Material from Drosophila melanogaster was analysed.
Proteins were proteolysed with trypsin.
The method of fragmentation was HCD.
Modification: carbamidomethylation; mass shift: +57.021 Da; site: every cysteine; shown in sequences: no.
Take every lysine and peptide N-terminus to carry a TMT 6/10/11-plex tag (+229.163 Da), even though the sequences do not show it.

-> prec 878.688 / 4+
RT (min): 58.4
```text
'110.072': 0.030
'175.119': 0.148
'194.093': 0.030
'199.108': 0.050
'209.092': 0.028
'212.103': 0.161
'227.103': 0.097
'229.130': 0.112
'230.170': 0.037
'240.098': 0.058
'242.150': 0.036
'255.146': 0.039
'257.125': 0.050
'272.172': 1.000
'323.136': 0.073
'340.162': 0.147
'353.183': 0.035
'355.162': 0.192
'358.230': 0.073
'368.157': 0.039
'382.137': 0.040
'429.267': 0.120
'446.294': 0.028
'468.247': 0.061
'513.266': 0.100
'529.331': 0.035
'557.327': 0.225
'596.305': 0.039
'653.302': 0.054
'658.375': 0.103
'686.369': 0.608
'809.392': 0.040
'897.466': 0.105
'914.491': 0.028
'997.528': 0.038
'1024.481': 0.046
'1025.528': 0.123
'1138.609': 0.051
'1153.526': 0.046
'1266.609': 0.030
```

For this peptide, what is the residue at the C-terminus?
Arginine, symbol R.

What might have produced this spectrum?
QAQEPNQLPEQLQQQQQIESQGVHEDPR
Certainty: 99%

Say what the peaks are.
- y(1)+, 175.12
- y(2)+, 272.17
- y(5)+, 653.30
- y(7)+, 809.39
- y(9)+, 1024.48
- y(10)+, 1153.53
- y(11)+, 1266.61
- b(1)+, 358.23
- b(2)+, 429.27
- b(3)+, 557.33
- b(4)+, 686.37
- b(6)+, 897.47
- b(7)+, 1025.53
- b(8)+, 1138.61
- y(2)-NH3+, 255.15
- a(3)+, 529.33
- a(4)+, 658.38
- a(7)+, 997.53
- EP-CO internal, 199.11
- EP-H2O internal, 209.09
- PN internal, 212.10
- EP internal, 227.10
- QQ-CO internal, 229.13
- QL internal, 242.15
- QQ internal, 257.13
- PNQ internal, 340.16
- QEP internal, 355.16
- HED internal, 382.14
- QLPE internal, 468.25
- PEQLQ internal, 596.31
- immonium H, 110.07
- cleaved tag, 230.17

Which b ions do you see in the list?
b1, b2, b3, b4, b6, b7 and b8.

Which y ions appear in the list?
y1, y2, y5, y7, y9, y10 and y11.

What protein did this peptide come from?
205 kDa microtubule-associated protein (Map205, P23226), residues 143 to 170.